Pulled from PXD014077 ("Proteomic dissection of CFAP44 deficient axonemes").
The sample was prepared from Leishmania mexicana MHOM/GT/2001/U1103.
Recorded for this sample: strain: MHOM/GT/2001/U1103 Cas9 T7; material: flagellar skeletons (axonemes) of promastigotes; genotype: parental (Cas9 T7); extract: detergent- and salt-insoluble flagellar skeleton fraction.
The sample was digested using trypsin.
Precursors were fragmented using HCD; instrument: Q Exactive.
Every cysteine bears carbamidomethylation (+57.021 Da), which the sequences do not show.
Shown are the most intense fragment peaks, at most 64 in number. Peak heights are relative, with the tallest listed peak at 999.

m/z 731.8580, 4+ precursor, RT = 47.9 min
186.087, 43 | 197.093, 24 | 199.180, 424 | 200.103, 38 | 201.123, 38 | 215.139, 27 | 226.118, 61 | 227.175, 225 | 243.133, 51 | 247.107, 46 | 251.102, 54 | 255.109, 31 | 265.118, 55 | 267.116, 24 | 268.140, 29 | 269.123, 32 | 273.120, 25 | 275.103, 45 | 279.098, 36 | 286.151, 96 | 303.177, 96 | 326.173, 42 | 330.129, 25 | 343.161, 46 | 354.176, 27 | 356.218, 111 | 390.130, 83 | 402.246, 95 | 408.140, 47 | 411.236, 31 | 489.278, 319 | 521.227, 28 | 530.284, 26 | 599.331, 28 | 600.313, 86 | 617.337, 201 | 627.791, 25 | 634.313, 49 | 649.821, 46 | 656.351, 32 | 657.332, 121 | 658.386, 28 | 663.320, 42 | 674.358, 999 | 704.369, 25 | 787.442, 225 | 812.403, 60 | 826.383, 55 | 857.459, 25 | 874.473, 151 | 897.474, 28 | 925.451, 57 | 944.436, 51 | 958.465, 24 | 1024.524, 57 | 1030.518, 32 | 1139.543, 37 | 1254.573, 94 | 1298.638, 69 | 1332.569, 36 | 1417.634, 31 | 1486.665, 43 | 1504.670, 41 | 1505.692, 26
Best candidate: LIEYDPQGKHDYVVDDYSLGQSVQR
ID confidence: 90%
Modifications: none | Calculated mass: 2923.3988 Da | Mass error: +1.4 ppm | Share of listed intensity explained: 76% | Source protein: Dynein heavy chain (LMXM_26_1020, E9AY81) | Location: 200-224 | Taxon: Leishmania mexicana
Identified fragments: QG internal at 186.087 | a2 at 199.180 | SL internal at 201.123 | IE-CO internal at 215.139 | PQ internal at 226.118 | b2 at 227.175 | IE internal at 243.133 | YS internal at 251.102 | GQS-H2O internal at 255.109 | GQS internal at 273.120 | YD internal at 279.098 | y2-NH3 at 286.151 | y2 at 303.177 | VDD internal at 330.129 | b3 at 356.218 | EYD-H2O internal at 390.130 | y3 at 402.246 | EYD internal at 408.140 | PQGK internal at 411.236 | y4 at 489.278 | IEYD internal at 521.227 | y5-H2O at 599.331 | y5-NH3 at 600.313 | y5 at 617.337 | b5 at 634.313 | y6-H2O at 656.351 | y6-NH3 at 657.332 | PQGKHD internal at 663.320 | y6 at 674.358 | y7 at 787.442 | y8 at 874.473 | b16 2+ at 944.436